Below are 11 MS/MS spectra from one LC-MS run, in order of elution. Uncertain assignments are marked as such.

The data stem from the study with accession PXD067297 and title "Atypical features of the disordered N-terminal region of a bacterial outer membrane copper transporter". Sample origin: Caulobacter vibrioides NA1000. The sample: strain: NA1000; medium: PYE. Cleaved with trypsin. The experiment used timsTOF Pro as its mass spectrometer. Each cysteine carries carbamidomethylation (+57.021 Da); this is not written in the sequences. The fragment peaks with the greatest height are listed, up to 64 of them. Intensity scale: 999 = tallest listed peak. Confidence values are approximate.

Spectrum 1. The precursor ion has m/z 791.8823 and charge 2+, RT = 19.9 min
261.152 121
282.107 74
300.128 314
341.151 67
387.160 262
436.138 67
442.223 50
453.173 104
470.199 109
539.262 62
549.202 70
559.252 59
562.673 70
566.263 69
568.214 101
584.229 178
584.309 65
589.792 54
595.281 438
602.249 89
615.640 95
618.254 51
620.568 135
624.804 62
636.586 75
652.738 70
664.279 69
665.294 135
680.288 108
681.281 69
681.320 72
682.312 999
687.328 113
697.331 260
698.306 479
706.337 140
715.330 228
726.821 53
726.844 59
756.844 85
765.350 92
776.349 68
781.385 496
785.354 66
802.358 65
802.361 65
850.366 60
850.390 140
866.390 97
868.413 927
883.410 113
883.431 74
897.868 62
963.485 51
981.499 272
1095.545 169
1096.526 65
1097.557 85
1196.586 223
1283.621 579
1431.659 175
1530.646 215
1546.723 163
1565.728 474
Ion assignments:
y2 261.152
b3 300.128
b4 387.160
b5-H2O 470.199
y10-H2O++ 539.262
b6-H2O 584.229
y11-H2O++ 589.792
y5 595.281
b6 602.249
y6-NH3 665.294
y6 682.312
b7-H2O 697.331
b7-NH3 698.306
y13++ 706.337
b7 715.330
y7 781.385
b8-NH3 785.354
b8 802.361
y8-H2O 850.390
y8 868.413
b9-H2O 883.431
y9-H2O 963.485
y9 981.499
y10 1095.545
y11 1196.586
y12 1283.621
What it could be:
1. NGQSTNLSVSGNYNK [90%]
Elemental formula: C64H103N21O26
Precursor mass error: +7.4 ppm
Bonds covered: 10 of 14
Species: Caulobacter vibrioides

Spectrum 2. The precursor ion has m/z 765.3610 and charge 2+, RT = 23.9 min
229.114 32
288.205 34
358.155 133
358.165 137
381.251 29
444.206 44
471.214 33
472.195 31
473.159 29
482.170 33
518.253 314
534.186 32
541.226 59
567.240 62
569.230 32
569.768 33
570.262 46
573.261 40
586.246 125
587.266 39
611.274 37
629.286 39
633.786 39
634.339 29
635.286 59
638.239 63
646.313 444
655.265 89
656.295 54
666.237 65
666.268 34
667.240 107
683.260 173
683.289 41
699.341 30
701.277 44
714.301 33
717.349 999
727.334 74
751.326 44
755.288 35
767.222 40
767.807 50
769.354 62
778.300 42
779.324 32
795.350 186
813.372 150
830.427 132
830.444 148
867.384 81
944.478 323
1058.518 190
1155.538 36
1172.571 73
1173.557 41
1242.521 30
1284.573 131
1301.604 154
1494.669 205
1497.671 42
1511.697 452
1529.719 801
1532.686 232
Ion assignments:
y2 288.205
b3 358.165
a4 444.206
b4 472.195
int(DQ[Deamidated]NN) 473.159
y4 518.253
b5 586.246
y5-NH3 629.286
y5 646.313
b6-NH3 683.260
y6-H2O 699.341
y6 717.349
b7-H2O 795.350
b7 813.372
y7 830.444
b8-NH3 867.384
y8 944.478
y9 1058.518
y10-NH3 1155.538
y10 1172.571
b11 1242.521
y11-NH3 1284.573
y11 1301.604
precursor 1529.719
What it could be:
1. LDQ[Deamidated]NNNLAQDDLR [95%]
Elemental formula: C61H100N20O26
Precursor mass error: -2.8 ppm
Bonds covered: 9 of 12
Species: Caulobacter vibrioides

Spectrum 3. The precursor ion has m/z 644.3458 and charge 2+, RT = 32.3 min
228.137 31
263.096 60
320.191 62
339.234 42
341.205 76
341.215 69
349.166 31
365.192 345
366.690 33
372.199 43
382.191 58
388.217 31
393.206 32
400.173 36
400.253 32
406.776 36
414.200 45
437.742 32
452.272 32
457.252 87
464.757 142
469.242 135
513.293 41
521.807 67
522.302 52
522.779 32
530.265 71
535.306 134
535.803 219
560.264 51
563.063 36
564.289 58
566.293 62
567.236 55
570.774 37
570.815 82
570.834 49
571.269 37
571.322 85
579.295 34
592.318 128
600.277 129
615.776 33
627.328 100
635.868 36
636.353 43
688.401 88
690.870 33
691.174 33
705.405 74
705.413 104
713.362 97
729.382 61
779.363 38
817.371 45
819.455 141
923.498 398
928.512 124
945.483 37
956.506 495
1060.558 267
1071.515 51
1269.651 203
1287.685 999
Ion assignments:
b2 228.137
b3 365.192
int(LMH) 382.191
y4 469.242
b9++ 535.306
b10++ 570.815
b10++ iso1 571.322
y10-NH3++ 579.295
y5 600.277
b6 688.401
int(PLLMHI) 705.413
y6 713.362
b7 819.455
y8 923.498
a8 928.512
b8 956.506
y9 1060.558
precursor 1287.685
What it could be:
1. LNHPLLMHIAE [99%]
Elemental formula: C58H94N16O15S
Precursor mass error: -2.7 ppm
Bonds covered: 8 of 10
Species: Caulobacter vibrioides

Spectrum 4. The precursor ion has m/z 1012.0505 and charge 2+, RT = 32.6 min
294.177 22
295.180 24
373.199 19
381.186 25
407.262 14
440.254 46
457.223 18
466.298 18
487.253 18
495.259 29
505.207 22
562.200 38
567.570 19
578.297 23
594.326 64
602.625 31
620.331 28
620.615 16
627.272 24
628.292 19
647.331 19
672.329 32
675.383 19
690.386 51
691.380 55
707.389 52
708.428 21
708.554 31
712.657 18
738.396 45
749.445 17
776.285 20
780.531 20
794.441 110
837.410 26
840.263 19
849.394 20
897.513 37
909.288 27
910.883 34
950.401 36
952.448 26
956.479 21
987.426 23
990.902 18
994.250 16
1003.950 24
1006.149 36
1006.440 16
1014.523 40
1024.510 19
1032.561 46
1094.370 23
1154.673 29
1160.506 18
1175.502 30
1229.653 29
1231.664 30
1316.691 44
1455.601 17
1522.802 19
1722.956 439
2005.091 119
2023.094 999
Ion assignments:
y4 440.254
b5 495.259
b6 594.326
b7-NH3 690.386
y7 738.396
b8 794.441
y18++ 897.513
y10-NH3 1014.523
y12 1229.653
y13 1316.691
y17 1722.956
precursor 2023.094
What it could be:
1. QTAPPVISPTPPVPSNPPAR [85%]
2. other [15%]
Elemental formula: C91H147N25O27
Precursor mass error: -1.7 ppm
Bonds covered: 8 of 19
Species: Caulobacter vibrioides

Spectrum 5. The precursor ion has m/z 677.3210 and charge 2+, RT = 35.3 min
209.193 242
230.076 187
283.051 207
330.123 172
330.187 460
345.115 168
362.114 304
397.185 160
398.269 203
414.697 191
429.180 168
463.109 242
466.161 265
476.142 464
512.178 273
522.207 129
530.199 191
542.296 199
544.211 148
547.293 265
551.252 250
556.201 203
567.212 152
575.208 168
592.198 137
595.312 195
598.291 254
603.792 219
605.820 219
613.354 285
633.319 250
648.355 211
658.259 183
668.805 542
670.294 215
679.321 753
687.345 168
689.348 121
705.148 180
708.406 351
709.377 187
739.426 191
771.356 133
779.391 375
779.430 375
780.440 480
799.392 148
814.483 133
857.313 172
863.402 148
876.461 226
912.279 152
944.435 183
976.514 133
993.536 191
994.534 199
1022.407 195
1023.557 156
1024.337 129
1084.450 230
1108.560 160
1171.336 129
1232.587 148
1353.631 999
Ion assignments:
b4 476.142
b5 575.208
y5 595.312
precursor-NH3++ 668.805
y6 708.406
y7 779.430
y9-NH3 976.514
y9 993.536
y9 iso1 994.534
y10 1108.560
What it could be:
1. MNDDVALDLGYK [99%]
Elemental formula: C58H92N14O21S
Precursor mass error: -0.6 ppm
Bonds covered: 6 of 11
Species: Caulobacter vibrioides

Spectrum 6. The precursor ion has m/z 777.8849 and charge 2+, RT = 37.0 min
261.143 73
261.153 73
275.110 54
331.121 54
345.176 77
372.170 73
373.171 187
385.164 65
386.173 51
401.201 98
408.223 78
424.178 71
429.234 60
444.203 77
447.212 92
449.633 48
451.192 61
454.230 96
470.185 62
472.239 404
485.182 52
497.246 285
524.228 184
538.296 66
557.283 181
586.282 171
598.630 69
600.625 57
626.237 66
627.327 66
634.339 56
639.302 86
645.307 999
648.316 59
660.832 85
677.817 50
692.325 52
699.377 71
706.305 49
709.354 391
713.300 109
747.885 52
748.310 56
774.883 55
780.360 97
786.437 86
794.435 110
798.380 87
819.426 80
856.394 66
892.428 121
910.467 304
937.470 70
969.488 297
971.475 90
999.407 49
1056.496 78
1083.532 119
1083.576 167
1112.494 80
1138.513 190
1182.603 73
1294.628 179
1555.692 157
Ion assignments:
y2 261.143
a4 345.176
y3-H2O 372.170
b4 373.171
int(TGEI) 401.201
y4 447.212
b5-H2O 454.230
b5 472.239
b6 586.282
y6 645.307
b8-NH3 780.360
b9 910.467
y9 969.488
y10 1083.532
y11 1182.603
b13 1294.628
What it could be:
1. DASVVNPNLPTGEIE [90%]
Elemental formula: C66H107N17O26
Precursor mass error: -1.3 ppm
Bonds covered: 6 of 14
Species: Caulobacter vibrioides

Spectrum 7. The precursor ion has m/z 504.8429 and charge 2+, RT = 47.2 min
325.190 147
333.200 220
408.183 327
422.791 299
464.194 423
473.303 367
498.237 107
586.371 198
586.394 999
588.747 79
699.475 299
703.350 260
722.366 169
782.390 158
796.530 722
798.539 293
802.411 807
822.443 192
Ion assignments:
y5 473.303
y6 586.394
y7 699.475
y8 796.530
What it could be:
1. IVPILLAAAK [90%]
Elemental formula: C49H89N11O11
Precursor mass error: -3.0 ppm
Bonds covered: 4 of 9
Species: Caulobacter vibrioides

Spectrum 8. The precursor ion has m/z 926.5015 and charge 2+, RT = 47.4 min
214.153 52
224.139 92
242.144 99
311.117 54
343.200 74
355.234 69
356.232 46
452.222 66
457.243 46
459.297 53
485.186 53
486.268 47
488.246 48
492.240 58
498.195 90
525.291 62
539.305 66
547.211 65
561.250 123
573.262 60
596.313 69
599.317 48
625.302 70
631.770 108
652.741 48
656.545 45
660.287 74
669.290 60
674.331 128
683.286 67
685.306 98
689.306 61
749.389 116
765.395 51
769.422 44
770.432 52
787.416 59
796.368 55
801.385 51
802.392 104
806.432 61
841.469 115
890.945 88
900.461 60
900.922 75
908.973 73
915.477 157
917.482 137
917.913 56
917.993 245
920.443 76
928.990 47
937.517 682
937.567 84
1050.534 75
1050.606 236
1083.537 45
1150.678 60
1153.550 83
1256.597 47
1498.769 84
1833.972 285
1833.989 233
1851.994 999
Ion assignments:
a2 214.153
b2-H2O 224.139
b3 355.234
b4 486.268
b5-H2O 525.291
y6 599.317
b6-H2O 685.306
y15++ 749.389
y8 769.422
b7 802.392
b8 915.477
precursor-H2O++ 917.482
precursor-NH3++ 917.993
y10 937.517
y11 1050.606
precursor 1851.994
What it could be:
1. QIIMGCVLPAGLGQAPAR [80%]
2. other [20%]

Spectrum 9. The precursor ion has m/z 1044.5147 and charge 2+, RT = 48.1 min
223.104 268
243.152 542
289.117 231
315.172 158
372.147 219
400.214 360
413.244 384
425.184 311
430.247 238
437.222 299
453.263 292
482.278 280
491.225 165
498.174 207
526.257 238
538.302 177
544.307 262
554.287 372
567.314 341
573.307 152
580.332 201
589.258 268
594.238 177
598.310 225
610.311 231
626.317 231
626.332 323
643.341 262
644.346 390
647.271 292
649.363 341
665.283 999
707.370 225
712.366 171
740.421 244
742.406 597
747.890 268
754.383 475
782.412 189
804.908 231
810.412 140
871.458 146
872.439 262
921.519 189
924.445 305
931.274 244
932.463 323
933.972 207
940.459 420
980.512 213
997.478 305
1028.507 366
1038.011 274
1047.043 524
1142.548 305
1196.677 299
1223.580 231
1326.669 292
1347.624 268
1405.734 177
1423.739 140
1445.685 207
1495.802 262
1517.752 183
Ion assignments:
y2 223.104
b4 400.214
b6-H2O 554.287
int(PDLIAG) 567.314
b7-NH3 626.317
b7 643.341
y8-H2O 647.271
y8 665.283
b8 742.406
b9 871.458
b14-H2O 1405.734
b14 1423.739
y15 1445.685
What it could be:
1. VSVNTAAVENPDLIAGGADAFG [90%]
Elemental formula: C90H142N24O33
Precursor mass error: -1.1 ppm
Bonds covered: 6 of 21
Species: Caulobacter vibrioides

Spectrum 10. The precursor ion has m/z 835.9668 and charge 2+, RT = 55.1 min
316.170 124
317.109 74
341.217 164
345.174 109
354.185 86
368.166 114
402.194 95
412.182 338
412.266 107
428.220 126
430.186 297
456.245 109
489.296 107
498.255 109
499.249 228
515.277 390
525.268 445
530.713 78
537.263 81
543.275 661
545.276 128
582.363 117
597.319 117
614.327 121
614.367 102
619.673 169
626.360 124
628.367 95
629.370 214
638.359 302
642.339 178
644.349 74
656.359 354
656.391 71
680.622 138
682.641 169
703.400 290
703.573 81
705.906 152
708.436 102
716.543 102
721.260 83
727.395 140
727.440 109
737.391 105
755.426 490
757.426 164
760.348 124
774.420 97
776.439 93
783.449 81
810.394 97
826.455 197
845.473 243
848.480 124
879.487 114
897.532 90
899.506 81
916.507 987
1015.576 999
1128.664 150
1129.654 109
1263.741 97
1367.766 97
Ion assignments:
int(SDGG) 317.109
int(GGLL) 341.217
a5 402.194
b5-H2O 412.182
b5 430.186
y5 489.296
a6 515.277
b6-H2O 525.268
b6 543.275
a7 628.367
b7-H2O 638.359
b7 656.359
y7 703.400
y16-NH3++ 727.395
b8 755.426
b9 826.455
y9 845.473
b10-H2O 879.487
y10 916.507
y11 1015.576
y12 1128.664
What it could be:
1. LSDGGLLVAAADVALASK [90%]
Elemental formula: C73H127N19O25
Precursor mass error: -3.6 ppm
Bonds covered: 7 of 17
Species: Caulobacter vibrioides

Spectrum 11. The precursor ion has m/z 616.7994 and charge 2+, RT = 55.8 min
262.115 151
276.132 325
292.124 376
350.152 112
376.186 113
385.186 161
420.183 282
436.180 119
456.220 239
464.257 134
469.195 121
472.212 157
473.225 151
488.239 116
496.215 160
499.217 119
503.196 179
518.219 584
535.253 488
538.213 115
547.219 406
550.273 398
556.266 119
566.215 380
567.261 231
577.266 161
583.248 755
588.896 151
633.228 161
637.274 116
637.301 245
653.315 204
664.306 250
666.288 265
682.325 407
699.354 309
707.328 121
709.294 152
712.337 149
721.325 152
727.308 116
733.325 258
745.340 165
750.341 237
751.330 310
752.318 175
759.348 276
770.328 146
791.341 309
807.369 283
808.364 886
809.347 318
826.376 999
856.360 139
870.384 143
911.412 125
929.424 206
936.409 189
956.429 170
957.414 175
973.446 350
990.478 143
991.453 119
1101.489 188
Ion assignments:
y4 464.257
b5 535.253
b6-H2O 664.306
b6 682.325
b7-NH3 752.318
b8-H2O 808.364
b8-NH3 809.347
b8 826.376
b9-NH3 956.429
b9 973.446
What it could be:
1. VSSFNFSGFQI [99%]
Elemental formula: C58H81N13O17
Precursor mass error: -2.5 ppm
Bonds covered: 5 of 10
Species: Caulobacter vibrioides